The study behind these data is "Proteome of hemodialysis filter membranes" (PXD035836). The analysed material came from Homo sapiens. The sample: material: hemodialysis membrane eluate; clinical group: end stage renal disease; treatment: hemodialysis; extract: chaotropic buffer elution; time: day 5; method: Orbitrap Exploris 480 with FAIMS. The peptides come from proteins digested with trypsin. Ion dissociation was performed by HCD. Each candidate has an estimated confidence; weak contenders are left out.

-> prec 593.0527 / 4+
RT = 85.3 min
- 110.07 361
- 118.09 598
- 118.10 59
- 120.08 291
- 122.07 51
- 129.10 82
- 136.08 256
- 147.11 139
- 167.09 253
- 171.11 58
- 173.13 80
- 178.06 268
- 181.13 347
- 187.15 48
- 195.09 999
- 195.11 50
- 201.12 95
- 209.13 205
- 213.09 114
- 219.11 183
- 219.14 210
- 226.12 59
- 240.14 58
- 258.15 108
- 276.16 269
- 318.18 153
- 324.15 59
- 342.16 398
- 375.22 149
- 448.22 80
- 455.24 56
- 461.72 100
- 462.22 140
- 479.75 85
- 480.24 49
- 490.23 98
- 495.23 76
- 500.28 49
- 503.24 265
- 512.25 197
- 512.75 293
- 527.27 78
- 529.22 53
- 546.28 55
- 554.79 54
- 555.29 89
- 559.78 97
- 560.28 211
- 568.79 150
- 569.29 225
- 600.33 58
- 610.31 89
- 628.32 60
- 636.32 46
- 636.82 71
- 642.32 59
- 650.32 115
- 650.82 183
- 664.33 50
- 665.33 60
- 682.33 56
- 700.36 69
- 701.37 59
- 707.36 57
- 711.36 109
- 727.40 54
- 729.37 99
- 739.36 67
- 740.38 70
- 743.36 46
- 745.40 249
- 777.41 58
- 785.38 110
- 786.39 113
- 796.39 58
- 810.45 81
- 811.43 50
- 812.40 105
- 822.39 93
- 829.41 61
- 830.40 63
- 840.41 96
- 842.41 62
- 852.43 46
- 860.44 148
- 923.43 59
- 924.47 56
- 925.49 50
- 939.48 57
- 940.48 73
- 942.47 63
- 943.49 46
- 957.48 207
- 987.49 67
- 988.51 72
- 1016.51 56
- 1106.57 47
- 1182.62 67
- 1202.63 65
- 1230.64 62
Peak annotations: 118.09 (y1+ +V); 219.14 (y2+ +T); 745.40 (y6+); 860.44 (y7+ +D); 957.48 (y8+ +P); 195.09 (b2+ +GH); 342.16 (b3+ +F); 455.24 (b4+ +L); 785.38 (b7+ +SGW); 461.72 (b8++ +H); 512.25 (b9++ +T); 568.79 (b10++ +I); 650.32 (b11++ +Y); 201.12 (y2-H2O+); 727.40 (y6-H2O+); 842.41 (y7-H2O+); 939.48 (y8-H2O+); 527.27 (y9-NH3++); 324.15 (b3-H2O+); 503.24 (b9-H2O++); 559.78 (b10-H2O++); 167.09 (a2+); 213.09 (internal PD); 240.14 (internal LSG-H2O); 258.15 (internal LSG); 529.22 (internal PDC(cam)R); 739.36 (internal PDC(cam)RPL); 110.07 (immonium H); 120.08 (immonium F); 136.08 (immonium Y); 650.82 (b11++ M+1)
Leading candidate: GHFLSGWHTIYLPDC(cam)RPLTV, high, 99%
Mods: carbamidomethylation on C15
Chemical formula: C110H161N29O28S
Calculated monoisotopic mass: 2368.1787 Da
Intensity explained: 49%
Cleavages seen: 13 of 19
Source protein: Ficolin-2 (FCN2, Q15485)
Location: 112-131
Organism: Homo sapiens
Observed mass: 2368.182 Da
Specificity: one end was not made by the enzyme